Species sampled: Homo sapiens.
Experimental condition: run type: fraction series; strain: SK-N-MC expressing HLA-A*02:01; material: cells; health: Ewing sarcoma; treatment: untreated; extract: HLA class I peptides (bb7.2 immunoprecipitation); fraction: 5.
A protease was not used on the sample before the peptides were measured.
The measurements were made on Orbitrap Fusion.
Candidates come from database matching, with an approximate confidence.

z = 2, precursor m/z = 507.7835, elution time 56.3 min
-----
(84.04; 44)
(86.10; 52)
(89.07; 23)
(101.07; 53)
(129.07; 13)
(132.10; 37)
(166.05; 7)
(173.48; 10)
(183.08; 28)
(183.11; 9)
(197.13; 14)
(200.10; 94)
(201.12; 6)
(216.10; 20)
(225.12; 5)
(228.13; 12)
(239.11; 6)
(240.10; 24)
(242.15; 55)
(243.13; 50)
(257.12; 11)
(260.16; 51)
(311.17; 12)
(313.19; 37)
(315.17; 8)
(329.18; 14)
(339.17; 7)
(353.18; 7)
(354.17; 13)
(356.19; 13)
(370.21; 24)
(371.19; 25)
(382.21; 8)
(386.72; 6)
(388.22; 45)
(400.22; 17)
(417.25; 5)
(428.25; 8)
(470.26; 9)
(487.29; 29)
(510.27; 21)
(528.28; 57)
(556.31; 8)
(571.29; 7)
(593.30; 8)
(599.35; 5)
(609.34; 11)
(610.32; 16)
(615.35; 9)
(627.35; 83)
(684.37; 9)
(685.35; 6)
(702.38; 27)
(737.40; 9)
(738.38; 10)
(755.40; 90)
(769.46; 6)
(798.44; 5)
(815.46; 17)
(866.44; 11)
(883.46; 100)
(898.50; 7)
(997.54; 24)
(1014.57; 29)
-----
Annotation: [(132.10, "y1 +L"), (260.16, "y2 +Q"), (388.22, "y3 +Q"), (487.29, "y4 +V"), (615.35, "y5 +Q"), (702.38, "y6 +S"), (815.46, "y7 +L"), (200.10, "b2 +AQ"), (313.19, "b3 +L"), (400.22, "b4 +S"), (528.28, "b5 +Q"), (627.35, "b6 +V"), (755.40, "b7 +Q"), (883.46, "b8 +Q"), (242.15, "y2-H2O"), (243.13, "y2-NH3"), (370.21, "y3-H2O"), (371.19, "y3-NH3"), (470.26, "y4-NH3"), (684.37, "y6-H2O"), (685.35, "y6-NH3"), (798.44, "y7-NH3"), (183.08, "b2-NH3"), (382.21, "b4-H2O"), (510.27, "b5-H2O"), (609.34, "b6-H2O"), (610.32, "b6-NH3"), (737.40, "b7-H2O"), (738.38, "b7-NH3"), (866.44, "b8-NH3"), (599.35, "a6"), (183.11, "internal LS-H2O"), (201.12, "internal LS"), (216.10, "internal SQ"), (228.13, "internal QV"), (257.12, "internal QQ"), (311.17, "internal QLS-H2O"), (315.17, "internal SQV"), (329.18, "internal QLS"), (356.19, "internal QVQ"), (428.25, "internal LSQV"), (84.04, "imm(Q-NH3)"), (86.10, "imm(L/I)"), (101.07, "imm(Q)")]
Peptide: AQLSQVQQL
Reliability: confident, 99%
Mods: none; Chemical formula: C43H75N13O15; Theoretical neutral mass: 1013.5506 Da; Backbone bonds with an ion: 7 of 8; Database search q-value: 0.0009; Protein: Keratin, type I cytoskeletal 12 (KRT12, Q99456); Observed mass: 1013.552 Da; Stretches of unproven order: A1-Q2